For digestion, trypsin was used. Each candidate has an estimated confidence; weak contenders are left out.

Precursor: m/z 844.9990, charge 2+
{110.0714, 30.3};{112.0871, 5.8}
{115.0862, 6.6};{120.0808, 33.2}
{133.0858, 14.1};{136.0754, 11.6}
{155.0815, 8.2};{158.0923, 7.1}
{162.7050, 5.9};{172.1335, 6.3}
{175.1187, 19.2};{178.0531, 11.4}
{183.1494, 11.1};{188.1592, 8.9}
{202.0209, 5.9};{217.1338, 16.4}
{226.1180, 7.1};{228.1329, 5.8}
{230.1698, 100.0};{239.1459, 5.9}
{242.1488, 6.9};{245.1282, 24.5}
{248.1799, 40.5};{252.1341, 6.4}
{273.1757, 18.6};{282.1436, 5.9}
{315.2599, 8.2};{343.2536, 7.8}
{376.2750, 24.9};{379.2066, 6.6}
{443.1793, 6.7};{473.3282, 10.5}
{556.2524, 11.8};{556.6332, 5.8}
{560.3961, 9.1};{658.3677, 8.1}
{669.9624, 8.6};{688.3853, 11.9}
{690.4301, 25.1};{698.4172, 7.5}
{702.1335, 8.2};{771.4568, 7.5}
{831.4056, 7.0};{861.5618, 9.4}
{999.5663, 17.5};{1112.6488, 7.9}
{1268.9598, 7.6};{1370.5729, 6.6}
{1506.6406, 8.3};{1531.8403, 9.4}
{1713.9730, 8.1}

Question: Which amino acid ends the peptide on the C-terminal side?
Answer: R, arginine.

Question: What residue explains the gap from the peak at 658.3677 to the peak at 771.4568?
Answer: Measured gap 113.0891 versus residue mass 113.0841: a match to leucine or isoleucine (L/I).

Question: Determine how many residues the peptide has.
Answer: Number of residues: 14.

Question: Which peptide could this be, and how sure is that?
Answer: [TMT6plex]-LGGNSLLDLVVFGR
P(correct): 99%

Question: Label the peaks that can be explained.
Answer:
| m/z | ion |
|---|---|
| 112.0871 | Imm-R-17 |
| 120.0808 | Imm-F |
| 158.0923 | y1-17 |
| 175.1187 | y1 |
| 230.1698 | whole tag |
| 315.2599 | a1 |
| 343.2536 | b1 |
| 379.2066 | y3 |
| 658.3677 | b5 |
| 690.4301 | y6 |
| 771.4568 | b6 |
| 999.5663 | b8 |
| 1112.6488 | b9 |